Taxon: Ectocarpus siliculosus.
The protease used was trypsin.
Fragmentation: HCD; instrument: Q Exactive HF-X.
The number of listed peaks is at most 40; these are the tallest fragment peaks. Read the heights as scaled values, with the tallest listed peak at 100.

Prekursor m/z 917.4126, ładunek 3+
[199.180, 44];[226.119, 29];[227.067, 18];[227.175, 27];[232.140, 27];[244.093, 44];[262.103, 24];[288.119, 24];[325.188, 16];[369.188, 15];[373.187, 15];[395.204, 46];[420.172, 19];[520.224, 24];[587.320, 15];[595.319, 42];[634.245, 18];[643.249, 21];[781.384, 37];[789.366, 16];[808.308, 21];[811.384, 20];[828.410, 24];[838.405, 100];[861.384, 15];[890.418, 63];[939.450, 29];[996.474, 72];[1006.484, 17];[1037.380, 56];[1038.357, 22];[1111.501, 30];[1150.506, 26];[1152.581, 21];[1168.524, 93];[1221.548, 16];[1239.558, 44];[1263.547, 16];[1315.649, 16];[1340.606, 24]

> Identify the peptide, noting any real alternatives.
IIPQFM[Oxidation]C[Carbamidomethyl]QGGDFTAGDGTGGESIYGR - 99%

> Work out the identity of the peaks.
m/z 232.14: y2 +GR
m/z 395.20: y3 +Y
m/z 595.32: y5 +SI
m/z 781.38: y7 +GE
m/z 838.41: y8 +G
m/z 939.45: y9 +T
m/z 996.47: y10 +G
m/z 1111.50: y11 +D
m/z 1168.52: y12 +G
m/z 1239.56: y13 +A
m/z 1340.61: y14 +T
m/z 227.18: b2 +II
m/z 1263.55: b11
m/z 1150.51: y12-H2O
m/z 1221.55: y13-H2O
m/z 199.18: a2
m/z 226.12: internal PQ
m/z 244.09: internal AGD
m/z 373.19: internal PQF
m/z 520.22: internal PQFM[Oxidation]
m/z 808.31: internal PQFM[Oxidation]C[Carbamidomethyl]Q

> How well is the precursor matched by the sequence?
Error +1.7 ppm vs. calculated m/z 917.4110.

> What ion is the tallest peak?
That's y8 at m/z 838.405, in other words the last 8 residues (GGESIYGR), charge 1+.

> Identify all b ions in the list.
b2 and b11.

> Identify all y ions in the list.
y2, y3, y5, y7, y8, y9, y10, y11, y12, y13 and y14.